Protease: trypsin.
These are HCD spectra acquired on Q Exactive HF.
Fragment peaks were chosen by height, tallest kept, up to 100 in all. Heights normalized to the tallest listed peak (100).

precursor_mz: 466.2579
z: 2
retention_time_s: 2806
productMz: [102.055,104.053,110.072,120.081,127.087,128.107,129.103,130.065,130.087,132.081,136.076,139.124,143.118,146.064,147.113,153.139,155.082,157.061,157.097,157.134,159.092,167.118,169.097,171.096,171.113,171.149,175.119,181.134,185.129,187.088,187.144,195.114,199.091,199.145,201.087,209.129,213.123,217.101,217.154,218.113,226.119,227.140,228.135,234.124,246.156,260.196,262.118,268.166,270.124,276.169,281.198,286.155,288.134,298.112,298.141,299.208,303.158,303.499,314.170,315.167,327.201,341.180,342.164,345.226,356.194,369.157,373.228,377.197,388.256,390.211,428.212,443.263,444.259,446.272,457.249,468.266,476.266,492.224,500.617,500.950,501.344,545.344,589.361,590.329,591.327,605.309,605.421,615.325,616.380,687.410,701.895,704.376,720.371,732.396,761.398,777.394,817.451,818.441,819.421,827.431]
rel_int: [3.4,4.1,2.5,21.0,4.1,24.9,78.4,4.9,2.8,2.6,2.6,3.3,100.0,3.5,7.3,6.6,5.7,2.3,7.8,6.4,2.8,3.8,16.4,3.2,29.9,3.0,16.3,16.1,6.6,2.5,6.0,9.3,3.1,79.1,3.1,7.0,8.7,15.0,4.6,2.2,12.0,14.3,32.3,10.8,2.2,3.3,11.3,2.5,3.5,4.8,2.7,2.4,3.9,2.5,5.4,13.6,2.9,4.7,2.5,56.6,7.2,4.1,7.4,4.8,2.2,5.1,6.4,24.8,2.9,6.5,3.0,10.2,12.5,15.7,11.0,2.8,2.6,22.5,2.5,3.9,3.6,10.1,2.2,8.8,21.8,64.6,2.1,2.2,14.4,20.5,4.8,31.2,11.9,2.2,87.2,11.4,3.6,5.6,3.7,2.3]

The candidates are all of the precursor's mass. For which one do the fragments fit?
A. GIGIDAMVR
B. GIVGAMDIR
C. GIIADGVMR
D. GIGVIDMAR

Candidate D. Ion types: b and y; matched: 6 for A, 6 for B, 3 for C and 11 for D.

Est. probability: 0.99
Peak identities: imm(M) = 104.05; a2 = 143.12; b2 = 171.11; y1 = 175.12; b3 = 228.14; y2 = 246.16; a4 = 299.21; y5^2+ = 303.16; b4 = 327.20; y3 = 377.20; precursor-H2O^2+ = 457.25; y4 = 492.22; y5 = 605.31; y6 = 704.38; y7 = 761.40